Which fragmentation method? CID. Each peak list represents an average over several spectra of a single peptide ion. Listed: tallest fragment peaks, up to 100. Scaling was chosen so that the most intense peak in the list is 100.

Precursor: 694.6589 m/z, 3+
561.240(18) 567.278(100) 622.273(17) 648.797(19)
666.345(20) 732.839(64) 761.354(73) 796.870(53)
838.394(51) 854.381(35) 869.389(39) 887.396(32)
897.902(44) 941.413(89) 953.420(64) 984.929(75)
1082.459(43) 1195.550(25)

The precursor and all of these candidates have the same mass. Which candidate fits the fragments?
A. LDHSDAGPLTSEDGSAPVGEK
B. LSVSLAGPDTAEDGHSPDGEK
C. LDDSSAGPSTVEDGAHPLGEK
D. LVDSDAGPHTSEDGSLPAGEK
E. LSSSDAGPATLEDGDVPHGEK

(E)
Matched b and y ions by option: 1 for A, 2 for B, 1 for C, 1 for D and 16 for E.

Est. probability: 99%
Marked peaks:
567.278	y5+
941.413	y19++
984.929	y20++
761.354	y15++
953.420	y9+
732.839	y14++
796.870	y16++
838.394	y8+
897.902	y18++
1082.459	y10+
869.389	b10-H2O+
854.381	y17++
887.396	b10+
1195.550	y11+
666.345	y6+
648.797	y12++
561.240	b6+